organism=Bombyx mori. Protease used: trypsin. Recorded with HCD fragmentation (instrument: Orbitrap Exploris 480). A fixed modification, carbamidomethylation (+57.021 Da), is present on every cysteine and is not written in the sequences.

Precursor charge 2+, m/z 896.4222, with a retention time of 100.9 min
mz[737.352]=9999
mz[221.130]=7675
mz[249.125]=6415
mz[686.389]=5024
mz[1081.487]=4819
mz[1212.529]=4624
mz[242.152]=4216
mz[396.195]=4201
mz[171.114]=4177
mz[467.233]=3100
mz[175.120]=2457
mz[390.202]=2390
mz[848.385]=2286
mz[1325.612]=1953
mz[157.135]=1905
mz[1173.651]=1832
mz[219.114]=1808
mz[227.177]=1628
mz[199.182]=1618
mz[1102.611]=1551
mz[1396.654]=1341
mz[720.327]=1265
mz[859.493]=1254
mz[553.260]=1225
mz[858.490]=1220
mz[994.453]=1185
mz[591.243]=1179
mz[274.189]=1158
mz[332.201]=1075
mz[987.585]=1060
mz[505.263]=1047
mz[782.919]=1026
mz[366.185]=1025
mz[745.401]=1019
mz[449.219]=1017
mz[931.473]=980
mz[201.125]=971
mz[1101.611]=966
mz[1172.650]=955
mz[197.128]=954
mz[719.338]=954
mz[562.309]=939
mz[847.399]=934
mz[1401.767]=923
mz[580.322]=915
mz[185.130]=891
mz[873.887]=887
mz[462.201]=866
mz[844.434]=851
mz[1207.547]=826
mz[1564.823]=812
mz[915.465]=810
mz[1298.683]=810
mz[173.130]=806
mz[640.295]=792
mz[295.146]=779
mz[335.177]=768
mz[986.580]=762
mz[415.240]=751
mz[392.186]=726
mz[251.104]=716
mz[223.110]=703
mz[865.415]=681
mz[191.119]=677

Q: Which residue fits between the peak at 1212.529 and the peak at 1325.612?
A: It works out to 113.083, which fits leucine or isoleucine (L/I) (residue mass 113.084).

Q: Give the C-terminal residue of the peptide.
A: Lysine (K)

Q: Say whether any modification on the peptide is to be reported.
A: No reportable modification.

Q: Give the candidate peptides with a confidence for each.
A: TFFALMSEQPSYNEK
Certainty: 0.99

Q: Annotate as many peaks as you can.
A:
m/z 737.35: y6
m/z 221.13: a2
m/z 249.13: b2
m/z 1081.49: y9
m/z 1212.53: y10
m/z 396.20: b3
m/z 467.23: b4
m/z 390.20: y3
m/z 848.39: y7-NH3
m/z 1325.61: y11
m/z 157.14: internal AL-CO
m/z 219.11: internal FA
m/z 1396.65: y12
m/z 720.33: y6-NH3
m/z 553.26: y4
m/z 994.45: y8
m/z 591.24: internal PSYNE
m/z 332.20: internal FAL
m/z 366.19: internal FFA
m/z 449.22: b4-H2O
m/z 719.34: y6-H2O
m/z 562.31: b5-H2O
m/z 847.40: y7-H2O
m/z 580.32: b5
m/z 185.13: internal AL
m/z 462.20: internal PSYN
m/z 640.30: y5
m/z 295.15: internal FF
m/z 251.10: internal SY
m/z 223.11: internal SY-CO
m/z 865.42: y7
m/z 191.12: internal FA-CO

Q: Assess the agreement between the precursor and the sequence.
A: Error in ppm: +6.3 (calculated m/z 896.4165).